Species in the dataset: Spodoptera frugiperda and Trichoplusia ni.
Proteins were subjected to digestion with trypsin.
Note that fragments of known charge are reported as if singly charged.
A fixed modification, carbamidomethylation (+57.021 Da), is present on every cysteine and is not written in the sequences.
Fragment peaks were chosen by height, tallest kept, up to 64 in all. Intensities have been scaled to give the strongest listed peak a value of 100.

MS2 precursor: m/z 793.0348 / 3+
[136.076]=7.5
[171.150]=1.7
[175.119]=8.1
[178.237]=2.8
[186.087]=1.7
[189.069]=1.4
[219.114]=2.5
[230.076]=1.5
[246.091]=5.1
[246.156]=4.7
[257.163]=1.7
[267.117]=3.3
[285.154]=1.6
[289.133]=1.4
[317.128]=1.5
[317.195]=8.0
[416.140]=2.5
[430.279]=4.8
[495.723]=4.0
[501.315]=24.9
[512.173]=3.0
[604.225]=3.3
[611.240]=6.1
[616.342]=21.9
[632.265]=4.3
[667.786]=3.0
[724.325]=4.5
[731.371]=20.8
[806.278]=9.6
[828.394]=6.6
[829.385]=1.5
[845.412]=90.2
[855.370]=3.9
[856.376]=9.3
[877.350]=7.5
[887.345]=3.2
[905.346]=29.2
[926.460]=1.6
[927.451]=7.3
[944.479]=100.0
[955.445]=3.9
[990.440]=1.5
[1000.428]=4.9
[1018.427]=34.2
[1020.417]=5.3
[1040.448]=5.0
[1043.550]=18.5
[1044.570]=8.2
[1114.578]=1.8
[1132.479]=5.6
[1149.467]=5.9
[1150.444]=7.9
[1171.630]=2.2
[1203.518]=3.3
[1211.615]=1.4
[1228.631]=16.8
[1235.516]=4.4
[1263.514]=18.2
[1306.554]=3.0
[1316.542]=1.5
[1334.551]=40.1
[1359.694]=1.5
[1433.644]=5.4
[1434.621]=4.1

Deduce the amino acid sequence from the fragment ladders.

The precursor at m/z 793.0348 with charge 3+ has a neutral mass of 2376.083 Da.

y ions: C-terminus first, starting mass water plus a proton (19.018):
y1 175.119: +156.101 = R
y2 246.156: +71.037 = A
y3 317.195: +71.039 = A
y4 430.279: +113.084 = L/I
y5 501.315: +71.036 = A
y6 616.342: +115.027 = D
y7 731.371: +115.029 = D
y8 845.412: +114.041 = N
y9 944.479: +99.067 = V
y10 1043.550: +99.071 = V
y11 1114.578: +71.028 = A
y 1228.631: +114.053 = a mass that would fit N, or G + G
From the final y ion to the whole peptide (MH+): 1148.46 = a gap (residues unknown)

b series, read from the N-terminus, starting from a proton (1.007):
b 604.225: +603.218 = a gap (residues unknown)
b 806.278: +202.053 = a gap that could be D + S
b 905.346: +99.068 = V
b 1018.427: +113.081 = L/I
b 1149.467: +131.040 = M
b 1263.514: +114.047 = a mass that would fit N, or G + G
b 1334.551: +71.037 = A

Together the steps give [603.218][202.053]VLM[114.047]AVVNDDALAAR, with each open stretch written as its mass. Any L could be I.

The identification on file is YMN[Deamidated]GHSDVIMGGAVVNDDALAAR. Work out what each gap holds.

603.218 = YMN[Deamidated]GH (calculated 603.211)
202.053 = SD (calculated 202.059)
114.047 = GG (calculated 114.043)
The whole peptide comes to 2376.084 Da, against 2376.083 measured.

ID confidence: 90%
Peak identities: {"y9": 944.479, "y8": 845.412, "b13": 1334.551, "b9": 1018.427, "b8": 905.346, "y5": 501.315, "y6": 616.342, "y7": 731.371, "y10": 1043.550, "b12": 1263.514, "y13": 1228.631, "b7": 806.278, "y1": 175.119, "y3": 317.195, "imm(Y)": 136.076, "a8": 877.350, "y9-17": 927.451, "y8-17": 828.394, "b10": 1149.467, "b14": 1433.644, "MGG internal": 246.091, "b9-18": 1000.428, "y4": 430.279, "y2": 246.156, "a12": 1235.516, "b12^2": 632.265, "b5": 604.225, "a2": 267.117, "b8-18": 887.345, "b13^2": 667.786, "a13": 1306.554, "NDDA internal": 416.140, "y11": 1114.578, "GGA internal": 186.087, "GGAV internal": 285.154, "y9-18": 926.460, "MGGA internal": 317.128, "y14": 1359.694, "a9": 990.440, "b13-18": 1316.542, "ND internal": 230.076, "y13-17": 1211.615, "MG internal": 189.069}